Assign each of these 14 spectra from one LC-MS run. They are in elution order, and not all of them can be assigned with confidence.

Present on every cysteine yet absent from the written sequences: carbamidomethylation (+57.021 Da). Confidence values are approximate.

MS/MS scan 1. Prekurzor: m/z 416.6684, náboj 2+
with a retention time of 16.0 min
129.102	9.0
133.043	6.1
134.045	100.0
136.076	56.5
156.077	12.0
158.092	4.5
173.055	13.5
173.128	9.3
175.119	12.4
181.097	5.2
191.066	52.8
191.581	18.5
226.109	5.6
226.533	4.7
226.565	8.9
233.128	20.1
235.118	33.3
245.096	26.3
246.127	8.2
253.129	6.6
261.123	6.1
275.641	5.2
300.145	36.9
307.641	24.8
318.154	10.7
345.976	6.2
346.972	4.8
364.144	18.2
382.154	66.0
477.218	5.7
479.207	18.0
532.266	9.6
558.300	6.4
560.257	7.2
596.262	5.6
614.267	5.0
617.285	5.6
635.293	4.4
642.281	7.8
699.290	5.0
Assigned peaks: 134.045: y1, 191.066: y2, 235.118: b2, 382.154: b3, 479.207: b4, 699.290: b6, 173.055: y2-H2O, 318.154: b3-CH4SO, 364.144: b3-H2O, 635.293: b6-CH4SO, 233.128: PY-CO internal, 245.096: PM(ox) internal, 261.123: PY internal, 136.076: Imm-Y
Sequence: HPM(ox)PYGD
Certainty: 0.98

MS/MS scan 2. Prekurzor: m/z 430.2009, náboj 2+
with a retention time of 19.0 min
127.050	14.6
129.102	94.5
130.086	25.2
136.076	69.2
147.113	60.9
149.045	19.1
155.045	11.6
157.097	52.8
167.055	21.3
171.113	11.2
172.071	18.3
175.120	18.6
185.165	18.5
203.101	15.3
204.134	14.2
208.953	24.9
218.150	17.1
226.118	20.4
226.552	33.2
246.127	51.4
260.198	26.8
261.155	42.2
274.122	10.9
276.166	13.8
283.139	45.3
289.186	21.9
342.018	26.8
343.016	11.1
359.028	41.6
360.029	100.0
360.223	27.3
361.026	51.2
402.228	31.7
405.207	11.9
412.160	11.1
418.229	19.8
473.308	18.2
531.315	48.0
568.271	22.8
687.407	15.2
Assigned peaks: 175.120: y1, 276.166: y2, 405.207: y3, 568.271: y4, 274.122: b3-H2O, 136.076: Imm-Y
Sequence: GAYYETR
Certainty: 0.65

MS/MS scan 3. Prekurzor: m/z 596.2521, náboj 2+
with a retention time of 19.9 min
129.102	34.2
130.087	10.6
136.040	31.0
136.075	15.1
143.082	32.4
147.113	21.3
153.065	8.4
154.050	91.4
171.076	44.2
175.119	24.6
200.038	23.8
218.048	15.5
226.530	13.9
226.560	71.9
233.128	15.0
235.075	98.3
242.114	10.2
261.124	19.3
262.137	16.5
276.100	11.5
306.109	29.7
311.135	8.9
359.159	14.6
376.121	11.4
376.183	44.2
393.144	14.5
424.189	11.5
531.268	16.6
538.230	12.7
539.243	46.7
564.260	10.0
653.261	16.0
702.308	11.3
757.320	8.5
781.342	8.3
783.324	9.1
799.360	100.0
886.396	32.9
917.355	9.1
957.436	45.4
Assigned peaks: 147.113: y1, 262.137: y2, 376.183: y3, 539.243: y4, 702.308: y5, 799.360: y6, 886.396: y7, 957.436: y8, 235.075: b2, 306.109: b3, 393.144: b4, 653.261: b6, 129.102: y1-H2O, 130.087: y1-NH3, 359.159: y3-NH3, 781.342: y6-H2O, 171.076: b2-CH4SO, 242.114: b3-CH4SO, 233.128: PY-CO internal, 261.124: PY internal, 424.189: PYY internal, 538.230: PYYN internal, 136.075: Imm-Y
Sequence: SM(ox)ASPYYNDK
Certainty: 0.99

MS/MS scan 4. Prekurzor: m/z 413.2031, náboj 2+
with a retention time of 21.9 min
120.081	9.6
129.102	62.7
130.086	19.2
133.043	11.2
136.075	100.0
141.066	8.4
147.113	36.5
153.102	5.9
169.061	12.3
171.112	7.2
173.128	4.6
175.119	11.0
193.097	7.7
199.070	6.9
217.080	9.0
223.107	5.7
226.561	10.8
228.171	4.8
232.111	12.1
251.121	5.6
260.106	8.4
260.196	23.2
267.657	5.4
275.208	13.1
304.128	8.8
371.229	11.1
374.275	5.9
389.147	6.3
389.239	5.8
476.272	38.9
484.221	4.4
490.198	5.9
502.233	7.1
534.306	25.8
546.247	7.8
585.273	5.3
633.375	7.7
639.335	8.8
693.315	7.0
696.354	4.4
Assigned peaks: 147.113: y1, 260.196: y2, 389.239: y3, 476.272: y4, 639.335: y5, 696.354: y6, 129.102: y1-H2O, 130.086: y1-NH3, 371.229: y3-H2O, 169.061: b2-H2O, 199.070: SE-H2O internal, 217.080: SE internal, 136.075: Imm-Y
Sequence: EGYSELK
Certainty: 0.99

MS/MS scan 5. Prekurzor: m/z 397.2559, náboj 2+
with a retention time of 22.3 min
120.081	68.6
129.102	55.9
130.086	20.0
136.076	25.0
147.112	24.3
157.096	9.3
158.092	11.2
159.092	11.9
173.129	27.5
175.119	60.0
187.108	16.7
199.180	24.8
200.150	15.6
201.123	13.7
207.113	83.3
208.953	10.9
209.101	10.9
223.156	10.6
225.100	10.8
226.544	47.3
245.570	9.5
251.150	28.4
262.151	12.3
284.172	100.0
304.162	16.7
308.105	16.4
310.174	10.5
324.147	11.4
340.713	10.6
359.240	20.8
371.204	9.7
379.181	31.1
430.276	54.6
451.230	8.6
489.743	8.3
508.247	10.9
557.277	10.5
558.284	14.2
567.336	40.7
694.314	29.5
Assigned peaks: 175.119: y1, 359.240: y3, 430.276: y4, 567.336: y5, 284.172: y5++, 340.713: y6++, 158.092: y1-NH3, 199.180: a2
Sequence: LLHAALR
Certainty: 0.99

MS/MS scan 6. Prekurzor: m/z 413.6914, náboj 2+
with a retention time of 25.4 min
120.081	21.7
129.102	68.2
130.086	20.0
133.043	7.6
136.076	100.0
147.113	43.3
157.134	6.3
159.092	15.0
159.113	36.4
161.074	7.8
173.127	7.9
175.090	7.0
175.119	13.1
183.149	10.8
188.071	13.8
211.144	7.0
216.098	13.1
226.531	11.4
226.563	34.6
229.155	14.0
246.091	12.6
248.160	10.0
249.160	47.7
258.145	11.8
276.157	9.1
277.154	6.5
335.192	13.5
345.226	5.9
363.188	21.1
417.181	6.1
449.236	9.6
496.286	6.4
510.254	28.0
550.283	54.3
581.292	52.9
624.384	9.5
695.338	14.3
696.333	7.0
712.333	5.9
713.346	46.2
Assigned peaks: 147.113: y1, 276.157: y2, 363.188: y3, 510.254: y4, 581.292: y5, 712.333: y6, 246.091: b3, 129.102: y1-H2O, 130.086: y1-NH3, 258.145: y2-H2O, 120.081: Imm-F
Sequence: GGMAFSEK
Certainty: 0.99

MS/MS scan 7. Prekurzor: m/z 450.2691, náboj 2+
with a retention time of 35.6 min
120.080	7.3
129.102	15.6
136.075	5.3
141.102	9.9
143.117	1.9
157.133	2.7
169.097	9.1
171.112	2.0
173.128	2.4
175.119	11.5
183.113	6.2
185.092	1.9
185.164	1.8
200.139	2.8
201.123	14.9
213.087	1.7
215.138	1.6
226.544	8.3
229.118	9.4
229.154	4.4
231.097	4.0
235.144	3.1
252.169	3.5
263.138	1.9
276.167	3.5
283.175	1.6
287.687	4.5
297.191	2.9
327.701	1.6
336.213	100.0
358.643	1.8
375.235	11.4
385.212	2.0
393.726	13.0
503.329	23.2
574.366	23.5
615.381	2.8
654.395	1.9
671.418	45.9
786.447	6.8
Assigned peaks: 175.119: y1, 276.167: y2, 375.235: y3, 503.329: y4, 252.169: y4++, 574.366: y5, 287.687: y5++, 671.418: y6, 336.213: y6++, 786.447: y7, 393.726: y7++, 229.118: b2, 654.395: y6-NH3, 327.701: y6-NH3++, 385.212: y7-NH3++, 201.123: a2, 141.102: PA-CO internal, 169.097: PA internal, 185.092: DP-CO internal, 200.139: AK internal, 213.087: DP internal, 297.191: PAK internal
Sequence: IDPAKVTR
Certainty: 0.99

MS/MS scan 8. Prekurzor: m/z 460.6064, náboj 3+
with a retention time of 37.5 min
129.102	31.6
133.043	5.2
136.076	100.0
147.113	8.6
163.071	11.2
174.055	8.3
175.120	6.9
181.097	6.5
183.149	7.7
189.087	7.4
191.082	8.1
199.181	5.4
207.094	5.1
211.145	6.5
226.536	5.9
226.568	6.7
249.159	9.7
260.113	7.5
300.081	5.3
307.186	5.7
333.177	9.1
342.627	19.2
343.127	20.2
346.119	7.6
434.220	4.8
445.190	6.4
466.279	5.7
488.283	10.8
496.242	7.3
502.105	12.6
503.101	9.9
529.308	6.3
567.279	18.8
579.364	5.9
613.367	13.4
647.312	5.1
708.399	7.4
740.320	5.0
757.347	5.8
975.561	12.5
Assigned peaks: 147.113: y1, 466.279: y3, 579.364: y4, 708.399: y5, 975.561: y8, 488.283: y8++, 129.102: y1-H2O, 249.159: a2, 136.076: Imm-Y
Sequence: YLKPGIELYRK
Certainty: 0.85

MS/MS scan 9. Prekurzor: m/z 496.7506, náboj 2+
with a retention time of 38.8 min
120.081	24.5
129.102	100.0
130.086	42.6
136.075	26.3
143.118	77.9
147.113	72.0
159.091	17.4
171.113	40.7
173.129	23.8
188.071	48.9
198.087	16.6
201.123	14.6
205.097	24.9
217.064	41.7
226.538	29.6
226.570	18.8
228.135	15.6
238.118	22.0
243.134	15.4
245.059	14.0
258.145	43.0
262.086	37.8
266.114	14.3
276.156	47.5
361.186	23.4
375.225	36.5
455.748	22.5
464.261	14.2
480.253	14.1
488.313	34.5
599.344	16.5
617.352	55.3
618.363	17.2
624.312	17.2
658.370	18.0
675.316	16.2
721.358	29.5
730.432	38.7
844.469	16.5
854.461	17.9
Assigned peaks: 205.097: y1, 171.113: b2, 675.316: b6, 143.118: a2, 159.091: Imm-W
Sequence: GITHHELW
Certainty: 0.50
Not ruled out: M(ox)LDEIIDK (prob. 0.25)

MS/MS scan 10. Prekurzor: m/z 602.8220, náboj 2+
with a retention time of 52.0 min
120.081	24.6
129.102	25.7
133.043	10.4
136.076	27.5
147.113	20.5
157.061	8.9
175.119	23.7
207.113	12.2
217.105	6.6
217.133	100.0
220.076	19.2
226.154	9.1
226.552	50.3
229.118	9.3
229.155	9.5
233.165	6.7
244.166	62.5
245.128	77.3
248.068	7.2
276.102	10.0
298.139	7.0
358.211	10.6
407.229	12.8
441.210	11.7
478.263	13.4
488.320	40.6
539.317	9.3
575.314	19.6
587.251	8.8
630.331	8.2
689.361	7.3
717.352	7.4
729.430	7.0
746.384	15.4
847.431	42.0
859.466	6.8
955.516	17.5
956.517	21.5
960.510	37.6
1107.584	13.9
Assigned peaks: 147.113: y1, 244.166: y2, 407.229: y3, 478.263: y4, 575.314: y5, 689.361: y6, 746.384: y7, 847.431: y8, 960.510: y9, 1107.584: y10, 245.128: b2, 358.211: b3, 630.331: b6, 129.102: y1-H2O, 226.154: y2-H2O, 217.133: a2, 120.081: Imm-F, 136.076: Imm-Y
Sequence: PFITGNPAYPK
Certainty: 0.99

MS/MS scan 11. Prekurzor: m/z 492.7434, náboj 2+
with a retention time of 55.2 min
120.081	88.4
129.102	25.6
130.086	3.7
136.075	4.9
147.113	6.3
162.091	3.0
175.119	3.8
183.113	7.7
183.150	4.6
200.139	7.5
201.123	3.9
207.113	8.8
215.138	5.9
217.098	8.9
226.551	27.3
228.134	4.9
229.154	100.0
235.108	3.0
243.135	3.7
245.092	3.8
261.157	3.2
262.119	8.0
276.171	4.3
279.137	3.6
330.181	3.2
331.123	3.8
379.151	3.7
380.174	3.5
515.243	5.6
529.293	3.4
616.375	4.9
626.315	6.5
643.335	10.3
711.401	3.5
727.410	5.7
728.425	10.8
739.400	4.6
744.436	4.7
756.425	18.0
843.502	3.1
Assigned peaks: -
Sequence: no peptide assigned

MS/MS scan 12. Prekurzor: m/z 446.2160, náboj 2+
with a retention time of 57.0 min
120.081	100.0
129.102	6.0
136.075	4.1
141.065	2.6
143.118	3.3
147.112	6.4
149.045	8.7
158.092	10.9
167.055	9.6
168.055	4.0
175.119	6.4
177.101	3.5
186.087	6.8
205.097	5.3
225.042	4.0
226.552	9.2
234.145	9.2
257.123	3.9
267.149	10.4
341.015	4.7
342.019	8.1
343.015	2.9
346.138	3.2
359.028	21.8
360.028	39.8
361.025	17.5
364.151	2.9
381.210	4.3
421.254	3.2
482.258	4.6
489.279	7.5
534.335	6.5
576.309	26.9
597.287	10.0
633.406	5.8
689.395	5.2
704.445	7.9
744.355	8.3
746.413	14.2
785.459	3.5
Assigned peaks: 147.112: y1, 234.145: y2, 381.210: y3, 482.258: y4, 597.287: y5, 744.355: y6, 129.102: y1-H2O, 267.149: a2, 346.138: FDT-H2O internal, 364.151: FDT internal, 120.081: Imm-F
Sequence: FFDTFSK
Certainty: 0.95

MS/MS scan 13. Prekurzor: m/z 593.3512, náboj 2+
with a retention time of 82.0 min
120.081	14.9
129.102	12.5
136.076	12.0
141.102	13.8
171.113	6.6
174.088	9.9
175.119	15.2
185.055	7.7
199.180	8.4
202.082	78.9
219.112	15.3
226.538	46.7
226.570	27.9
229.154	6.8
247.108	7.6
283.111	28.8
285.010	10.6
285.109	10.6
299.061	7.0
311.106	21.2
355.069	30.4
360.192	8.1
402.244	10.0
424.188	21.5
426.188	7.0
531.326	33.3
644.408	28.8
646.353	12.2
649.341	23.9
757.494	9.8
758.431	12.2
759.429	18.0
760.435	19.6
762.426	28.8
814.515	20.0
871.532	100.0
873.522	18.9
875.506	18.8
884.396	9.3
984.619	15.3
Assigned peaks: 175.119: y1, 531.326: y5, 644.408: y6, 757.494: y7, 814.515: y8, 871.532: y9, 984.619: y10, 202.082: b2, 185.055: b2-NH3, 174.088: a2
Sequence: SNIGGLIGLVSR
Certainty: 0.99

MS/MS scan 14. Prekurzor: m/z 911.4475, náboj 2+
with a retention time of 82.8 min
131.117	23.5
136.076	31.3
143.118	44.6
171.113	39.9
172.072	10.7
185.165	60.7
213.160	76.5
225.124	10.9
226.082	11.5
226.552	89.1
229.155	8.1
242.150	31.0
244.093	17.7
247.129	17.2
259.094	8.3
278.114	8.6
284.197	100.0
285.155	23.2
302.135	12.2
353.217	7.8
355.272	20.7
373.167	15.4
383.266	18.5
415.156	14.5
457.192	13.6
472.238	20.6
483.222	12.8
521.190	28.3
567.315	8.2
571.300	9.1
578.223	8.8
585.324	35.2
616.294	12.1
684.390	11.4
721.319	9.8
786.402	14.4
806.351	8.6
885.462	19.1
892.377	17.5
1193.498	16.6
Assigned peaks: 247.129: y2, 213.160: b2, 284.197: b3, 383.266: b4, 585.324: b6, 684.390: b7, 885.462: b10, 567.315: b6-H2O, 185.165: a2, 355.272: a4, 285.155: NGL internal, 302.135: VSD internal, 415.156: NENG internal, 136.076: Imm-Y
Sequence: IVAVSDVSGGIYNENGLD
Certainty: 0.45
Not ruled out: IVAVSDVSGGLYNENGLD (prob. 0.45)

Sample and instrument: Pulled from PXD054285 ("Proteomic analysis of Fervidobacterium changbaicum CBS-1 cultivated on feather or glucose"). The sample originates from Fervidobacterium changbaicum. Experimental condition: strain: CBS-1; genome: CP026721. The protease used was trypsin. Acquisition was done on Orbitrap Exploris 480.